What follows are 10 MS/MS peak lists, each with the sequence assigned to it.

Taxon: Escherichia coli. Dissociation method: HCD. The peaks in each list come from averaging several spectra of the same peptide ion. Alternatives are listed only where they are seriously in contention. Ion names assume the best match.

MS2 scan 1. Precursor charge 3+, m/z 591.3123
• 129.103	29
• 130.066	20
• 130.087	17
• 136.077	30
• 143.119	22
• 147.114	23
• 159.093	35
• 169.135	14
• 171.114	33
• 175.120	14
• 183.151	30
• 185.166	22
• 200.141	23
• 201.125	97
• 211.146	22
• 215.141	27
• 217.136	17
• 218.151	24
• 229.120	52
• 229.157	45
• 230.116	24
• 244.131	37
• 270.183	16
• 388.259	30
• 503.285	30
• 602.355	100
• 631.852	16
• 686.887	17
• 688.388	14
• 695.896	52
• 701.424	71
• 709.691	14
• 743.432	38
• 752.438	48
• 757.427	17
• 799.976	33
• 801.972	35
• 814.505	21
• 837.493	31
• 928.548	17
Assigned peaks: 147.11: y(1) +K, 218.15: y(2) +A, 388.26: y(4) +GL, 503.29: y(5) +D, 602.36: y(6) +V, 701.42: y(7) +V, 814.51: y(8) +L, 928.55: y(9) +N, 229.12: b(2) +DL, 129.10: y(1)-H2O, 130.09: y(1)-NH3, 200.14: y(2)-H2O, 201.13: a(2), 143.12: internal GL-CO, 171.11: internal GL, 159.09: imm. W
Proposed sequence: DLINDSWNLVVDGLAK
Confidence: 99%
Backbone bonds with an ion: 9 of 15 | Source protein: Uncharacterized protein YbdF (ybdF, P0AAT2) | Location: 98-113

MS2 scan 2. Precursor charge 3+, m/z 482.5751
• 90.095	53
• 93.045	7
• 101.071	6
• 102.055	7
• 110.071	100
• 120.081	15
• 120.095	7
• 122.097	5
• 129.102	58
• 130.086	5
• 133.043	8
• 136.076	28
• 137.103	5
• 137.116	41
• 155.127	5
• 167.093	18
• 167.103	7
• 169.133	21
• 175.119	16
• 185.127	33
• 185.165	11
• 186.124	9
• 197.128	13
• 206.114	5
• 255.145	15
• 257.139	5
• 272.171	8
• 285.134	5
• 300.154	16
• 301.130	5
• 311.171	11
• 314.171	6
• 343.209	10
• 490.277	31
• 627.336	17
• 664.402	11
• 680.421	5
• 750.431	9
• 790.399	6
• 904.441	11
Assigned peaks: 175.12: y(1) +R, 272.17: y(2) +P, 343.21: y(3) +A, 490.28: y(4) +F, 627.34: y(5) +H, 314.17: y(5)++, 790.40: y(6) +Y, 904.44: y(7) +N, 255.15: y(2)-NH3, 133.04: a(1), 169.13: internal PV-CO, 186.12: internal GK, 197.13: internal PV, 257.14: internal HF-CO, 285.13: internal HF, 301.13: internal YH, 311.17: internal PVN, 110.07: imm. H, 120.08: imm. F, 136.08: imm. Y
Proposed sequence: C(+57.02)GKPVNYHFAPR
Confidence: 99%
Backbone bonds with an ion: 7 of 11 | Source protein: UDP-glucose 4-epimerase (galE, P09147) | Location: 280-291

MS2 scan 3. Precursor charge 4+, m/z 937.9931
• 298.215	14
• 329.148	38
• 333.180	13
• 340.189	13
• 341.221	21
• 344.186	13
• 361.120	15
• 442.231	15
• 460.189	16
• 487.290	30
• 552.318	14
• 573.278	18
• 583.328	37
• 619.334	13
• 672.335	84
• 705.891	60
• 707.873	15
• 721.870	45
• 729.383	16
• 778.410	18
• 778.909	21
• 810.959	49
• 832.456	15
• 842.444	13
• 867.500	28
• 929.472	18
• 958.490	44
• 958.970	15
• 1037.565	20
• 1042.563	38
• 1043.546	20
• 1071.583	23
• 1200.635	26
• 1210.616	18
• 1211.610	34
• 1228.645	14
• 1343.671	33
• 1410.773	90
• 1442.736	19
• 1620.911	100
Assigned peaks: 333.18: y(3) +GEK, 583.33: y(5) +HL, 1071.58: y(9), 1200.64: y(10) +E, 1410.77: y(12) +PL, 705.89: y(12)++, 1620.91: y(14) +PL, 810.96: y(14)++, 867.50: y(15)++ +L, 842.44: b(7), 929.47: b(8) +S, 1042.56: b(9) +L, 1228.65: b(10) +W, 1343.67: b(11) +D, 672.34: b(11)++, 1442.74: b(12) +V, 721.87: b(12)++, 778.41: b(13)++ +L, 958.97: b(16)++ +MN(+0.98)D, 1210.62: b(10)-H2O, 1211.61: b(10)-NH3, 340.19: internal PLE, 729.38: internal PLEIEF, 778.91: b(13)++ isotope
Proposed sequence: DKVRDLDSLWDVLMN(+0.98)DVLPLPLEIEFVHLGEK
Confidence: 99%
Backbone bonds with an ion: 15 of 31 | Source protein: Uncharacterized protein YhcO (yhcO, P64616) | Location: 30-61

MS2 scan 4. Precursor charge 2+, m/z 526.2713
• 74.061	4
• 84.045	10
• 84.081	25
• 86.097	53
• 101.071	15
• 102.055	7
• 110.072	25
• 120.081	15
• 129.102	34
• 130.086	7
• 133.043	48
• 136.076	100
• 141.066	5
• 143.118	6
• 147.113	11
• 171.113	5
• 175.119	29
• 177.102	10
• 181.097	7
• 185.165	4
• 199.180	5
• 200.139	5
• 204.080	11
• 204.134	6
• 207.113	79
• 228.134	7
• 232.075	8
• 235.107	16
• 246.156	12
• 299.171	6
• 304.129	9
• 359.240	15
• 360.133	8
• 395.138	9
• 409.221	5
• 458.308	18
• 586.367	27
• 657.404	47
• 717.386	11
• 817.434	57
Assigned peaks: 175.12: y(1) +R, 246.16: y(2) +A, 359.24: y(3) +I, 458.31: y(4) +V, 586.37: y(5) +Q, 657.40: y(6) +A, 817.43: y(7) +C(+57.02), 409.22: y(7)++, 235.11: b(2) +AY, 395.14: b(3) +C(+57.02), 207.11: a(2), 200.14: internal QV-CO, 204.08: internal C(+57.02)A-CO, 228.13: internal QV, 232.08: internal C(+57.02)A, 299.17: internal AQV, 360.13: internal C(+57.02)AQ, 84.05: imm. Q-NH3, 86.10: imm. L/I, 101.07: imm. Q, 133.04: imm. C(cam), 136.08: imm. Y
Proposed sequence: AYC(+57.02)AQVIAR
Confidence: 99%
Backbone bonds with an ion: 7 of 8 | Source protein: Broad specificity amino-acid racemase YgeA (ygeA, P03813) | Location: 176-184

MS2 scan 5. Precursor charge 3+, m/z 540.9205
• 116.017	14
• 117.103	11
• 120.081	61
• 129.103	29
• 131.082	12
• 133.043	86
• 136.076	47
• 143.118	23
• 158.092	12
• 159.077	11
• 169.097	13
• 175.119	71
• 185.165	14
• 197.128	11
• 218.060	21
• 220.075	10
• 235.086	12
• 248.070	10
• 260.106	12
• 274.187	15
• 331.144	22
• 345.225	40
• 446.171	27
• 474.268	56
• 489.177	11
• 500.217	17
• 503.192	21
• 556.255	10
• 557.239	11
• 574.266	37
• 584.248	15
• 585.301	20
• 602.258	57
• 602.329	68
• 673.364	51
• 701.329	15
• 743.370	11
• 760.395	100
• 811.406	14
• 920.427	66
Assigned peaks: 175.12: y(1) +R, 274.19: y(2) +V, 345.23: y(3) +A, 474.27: y(4) +E, 602.33: y(5) +Q, 673.36: y(6) +A, 760.40: y(7) +S, 920.43: y(8) +C(+57.02), 218.06: b(2) +C(+57.02)G, 331.14: b(3) +L, 446.17: b(4) +D, 503.19: b(5) +G, 602.26: b(6) +V, 701.33: b(7) +V, 158.09: y(1)-NH3, 585.30: y(5)-NH3, 743.37: y(7)-NH3, 584.25: b(6)-H2O, 133.04: a(1), 574.27: a(6), 131.08: internal SA-CO, 159.08: internal SA, 220.08: internal C(+57.02)S-CO, 248.07: internal C(+57.02)S, 260.11: internal VC(+57.02)
Proposed sequence: C(+57.02)GLDGVVC(+57.02)SAQEAVR
Confidence: 99%
Backbone bonds with an ion: 13 of 14 | Source protein: Orotidine 5'-phosphate decarboxylase (pyrF, P08244) | Location: 161-175

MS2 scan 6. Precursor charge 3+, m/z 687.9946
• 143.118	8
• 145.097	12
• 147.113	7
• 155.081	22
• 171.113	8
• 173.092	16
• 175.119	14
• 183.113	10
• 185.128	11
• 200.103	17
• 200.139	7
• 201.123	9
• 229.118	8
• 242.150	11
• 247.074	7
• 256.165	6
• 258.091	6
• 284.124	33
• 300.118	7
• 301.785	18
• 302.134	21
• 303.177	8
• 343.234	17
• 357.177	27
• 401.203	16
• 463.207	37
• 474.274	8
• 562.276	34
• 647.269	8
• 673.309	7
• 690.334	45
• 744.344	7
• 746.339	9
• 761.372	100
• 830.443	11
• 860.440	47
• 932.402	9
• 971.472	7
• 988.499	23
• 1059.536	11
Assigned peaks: 175.12: y(1) +R, 303.18: y(2) +Q, 463.21: y(3) +C(+57.02), 562.28: y(4) +V, 690.33: y(5) +Q, 761.37: y(6) +A, 860.44: y(7) +V, 988.50: y(8) +Q, 1059.54: y(9) +A, 173.09: b(2) +AT, 302.13: b(3) +E, 401.20: b(4) +V, 647.27: b(6) +MD, 746.34: b(7) +V, 932.40: b(9) +AD, 673.31: y(5)-NH3, 744.34: y(6)-NH3, 971.47: y(8)-NH3, 155.08: b(2)-H2O, 284.12: b(3)-H2O, 145.10: a(2), 143.12: internal VA-CO, 171.11: internal VA, 200.10: internal AQ, 201.12: internal EV-CO, 229.12: internal EV, 247.07: internal MD, 357.18: internal VADA
Proposed sequence: ATEVMDVADAAQVAQVC(+57.02)QR
Confidence: 99%
Backbone bonds with an ion: 15 of 18 | Source protein: 2,3-dihydro-2,3-dihydroxybenzoate dehydrogenase (entA, P15047) | Location: 47-65

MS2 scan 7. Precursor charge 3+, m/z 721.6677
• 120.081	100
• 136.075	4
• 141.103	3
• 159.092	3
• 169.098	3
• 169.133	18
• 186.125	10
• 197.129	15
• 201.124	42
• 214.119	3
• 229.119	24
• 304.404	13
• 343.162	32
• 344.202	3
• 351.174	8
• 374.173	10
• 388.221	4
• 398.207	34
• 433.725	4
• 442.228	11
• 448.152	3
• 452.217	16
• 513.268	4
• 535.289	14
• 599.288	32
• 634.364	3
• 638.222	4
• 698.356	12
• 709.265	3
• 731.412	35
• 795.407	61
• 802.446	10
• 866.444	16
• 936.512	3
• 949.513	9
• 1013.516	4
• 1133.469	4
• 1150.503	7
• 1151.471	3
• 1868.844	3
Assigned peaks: 351.17: y(3) +M(+15.99)GK, 452.22: y(4) +T, 599.29: y(5) +F, 698.36: y(6) +V, 795.41: y(7) +P, 398.21: y(7)++, 866.44: y(8) +A, 433.73: y(8)++, 1013.52: y(9) +F, 229.12: b(2) +DL, 343.16: b(3) +N, 442.23: b(4) +V, 513.27: b(5) +A, 186.13: y(2)-H2O, 388.22: y(4)-CH4SO, 535.29: y(5)-CH4SO, 634.36: y(6)-CH4SO, 731.41: y(7)-CH4SO, 802.45: y(8)-CH4SO, 949.51: y(9)-CH4SO, 1133.47: b(10)-NH3, 201.12: a(2), 141.10: internal AP-CO, 169.10: internal AP, 169.13: internal PV-CO, 197.13: internal PV, 214.12: internal NV, 344.20: internal PVF, 448.15: internal ANM(+15.99)D, 120.08: imm. F
Proposed sequence: DLNVANM(+15.99)DNFFAPVFTM(+15.99)GK
Confidence: 99%
Backbone bonds with an ion: 11 of 18

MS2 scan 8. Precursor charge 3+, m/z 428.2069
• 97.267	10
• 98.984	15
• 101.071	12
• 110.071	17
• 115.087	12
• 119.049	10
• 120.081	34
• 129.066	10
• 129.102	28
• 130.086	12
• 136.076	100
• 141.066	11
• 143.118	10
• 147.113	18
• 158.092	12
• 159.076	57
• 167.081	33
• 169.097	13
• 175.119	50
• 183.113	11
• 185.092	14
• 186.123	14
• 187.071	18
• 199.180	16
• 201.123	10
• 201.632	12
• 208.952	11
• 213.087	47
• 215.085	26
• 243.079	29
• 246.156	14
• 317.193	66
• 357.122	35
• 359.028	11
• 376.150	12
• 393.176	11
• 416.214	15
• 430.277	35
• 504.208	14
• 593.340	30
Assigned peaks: 175.12: y(1) +R, 246.16: y(2) +A, 317.19: y(3) +A, 430.28: y(4) +L, 593.34: y(5) +Y, 187.07: b(2) +DA, 158.09: y(1)-NH3, 159.08: a(2), 169.10: internal AP, 185.09: internal PD-CO, 213.09: internal PD, 376.15: internal PDY, 504.21: internal PDYQ, 101.07: imm. Q, 136.08: imm. Y
Proposed sequence: DAPDYQYLAAR
Confidence: 99%
Backbone bonds with an ion: 6 of 10 | Source protein: Ribonucleoside-diphosphate reductase 1 subunit alpha (nrdA, P00452) | Location: 73-83

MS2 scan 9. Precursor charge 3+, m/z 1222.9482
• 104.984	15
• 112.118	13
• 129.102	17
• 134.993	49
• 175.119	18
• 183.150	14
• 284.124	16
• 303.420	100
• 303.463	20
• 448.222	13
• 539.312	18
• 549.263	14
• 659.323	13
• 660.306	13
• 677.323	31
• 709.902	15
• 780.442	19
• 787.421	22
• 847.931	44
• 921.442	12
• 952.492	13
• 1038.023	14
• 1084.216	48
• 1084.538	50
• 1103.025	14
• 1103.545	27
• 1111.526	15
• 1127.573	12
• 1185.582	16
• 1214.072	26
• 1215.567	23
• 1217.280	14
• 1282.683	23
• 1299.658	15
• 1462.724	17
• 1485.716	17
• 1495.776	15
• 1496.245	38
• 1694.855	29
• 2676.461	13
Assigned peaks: 175.12: y(1) +R, 539.31: y(4) +NHI, 780.44: y(6) +QI, 1127.57: y(9) +FAE, 1299.66: y(11) +GD, 1694.86: y(15), 847.93: y(15)++, 1103.03: y(21)++, 1495.78: y(28)++, 448.22: b(4), 549.26: b(5) +T, 677.32: b(6) +Q, 921.44: b(8) +PF, 1462.72: b(13), 952.49: y(18)-H2O++, 1215.57: y(23)-NH3++, 284.12: b(3)-NH3, 659.32: b(6)-H2O, 660.31: b(6)-NH3, 1103.55: b(10)-H2O, 1217.28: prec-NH3+++
Proposed sequence: DGKFTQPFSLVNQPDAVGAPINAGDFAEQINHIR
Confidence: 90%
Backbone bonds with an ion: 11 of 33 | Source protein: Membrane-bound lytic murein transglycosylase A (mltA, P0A935) | Location: 34-67

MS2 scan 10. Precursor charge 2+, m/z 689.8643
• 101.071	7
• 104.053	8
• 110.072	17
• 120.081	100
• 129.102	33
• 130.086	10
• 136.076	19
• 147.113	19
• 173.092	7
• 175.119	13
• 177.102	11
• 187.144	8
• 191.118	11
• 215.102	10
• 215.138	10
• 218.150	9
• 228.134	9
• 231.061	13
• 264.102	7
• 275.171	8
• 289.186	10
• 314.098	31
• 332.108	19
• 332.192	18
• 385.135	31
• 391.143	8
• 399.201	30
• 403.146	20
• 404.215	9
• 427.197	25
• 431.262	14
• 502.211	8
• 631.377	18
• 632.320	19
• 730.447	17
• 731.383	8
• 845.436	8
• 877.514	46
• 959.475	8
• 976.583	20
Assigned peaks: 147.11: y(1) +K, 275.17: y(2) +Q, 332.19: y(3) +G, 431.26: y(4) +V, 631.38: y(6) +TV, 730.45: y(7) +V, 877.51: y(8) +F, 976.58: y(9) +V, 231.06: b(2) +DD, 332.11: b(3) +T, 403.15: b(4) +A, 502.21: b(5) +V, 129.10: y(1)-H2O, 130.09: y(1)-NH3, 314.10: b(3)-H2O, 385.14: b(4)-H2O, 173.09: internal TA, 101.07: imm. Q, 120.08: imm. F
Proposed sequence: DDTAVFVTVVGQK
Confidence: 99%
Backbone bonds with an ion: 10 of 12 | Source protein: Polyribonucleotide nucleotidyltransferase (pnp, P05055) | Location: 36-48